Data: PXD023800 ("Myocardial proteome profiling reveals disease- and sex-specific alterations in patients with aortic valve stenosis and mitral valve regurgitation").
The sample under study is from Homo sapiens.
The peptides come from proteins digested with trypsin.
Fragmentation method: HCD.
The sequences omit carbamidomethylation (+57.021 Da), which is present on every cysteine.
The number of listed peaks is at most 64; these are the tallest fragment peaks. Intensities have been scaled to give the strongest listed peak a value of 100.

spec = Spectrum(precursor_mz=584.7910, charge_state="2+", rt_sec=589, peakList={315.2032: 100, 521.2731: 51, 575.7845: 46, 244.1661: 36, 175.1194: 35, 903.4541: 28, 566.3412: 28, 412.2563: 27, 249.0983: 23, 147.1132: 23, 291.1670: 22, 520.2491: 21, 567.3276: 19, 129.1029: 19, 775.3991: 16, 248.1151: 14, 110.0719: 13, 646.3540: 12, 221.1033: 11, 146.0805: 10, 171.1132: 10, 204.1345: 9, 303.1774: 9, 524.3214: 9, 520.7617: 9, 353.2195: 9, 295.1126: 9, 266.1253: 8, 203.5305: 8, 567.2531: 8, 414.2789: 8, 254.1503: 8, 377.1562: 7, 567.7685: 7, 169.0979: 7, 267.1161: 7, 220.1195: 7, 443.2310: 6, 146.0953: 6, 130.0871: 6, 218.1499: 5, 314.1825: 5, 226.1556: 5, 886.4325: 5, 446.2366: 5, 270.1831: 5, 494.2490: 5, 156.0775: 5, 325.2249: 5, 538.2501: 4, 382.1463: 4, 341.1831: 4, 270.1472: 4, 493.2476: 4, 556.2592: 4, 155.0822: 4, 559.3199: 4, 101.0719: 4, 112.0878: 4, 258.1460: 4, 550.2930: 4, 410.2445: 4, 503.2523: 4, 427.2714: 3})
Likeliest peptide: QHQESLAAER - confident
Formula: C47H77N17O18; Theoretical neutral mass: 1167.5632 Da; Cleavages seen: 7 of 9; Protein: FH1/FH2 domain-containing protein 3 (FHOD3, Q2V2M9); Protein positions: 450-459; Taxon: Homo sapiens; Measured neutral mass: 1167.567 Da
Peaks accounted for: 101.07 is a1, 110.07 is imm. H, 112.09 is imm. R-NH3, 175.12 is y1, 248.12 is b2-H2O, 249.10 is b2-NH3, 266.13 is b2, 377.16 is b3-NH3, 446.24 is y4, 520.76 is y9(2+), 559.32 is y5, 575.78 is prec-H2O(2+), 646.35 is y6, 775.40 is y7, 886.43 is y8-NH3, 903.45 is y8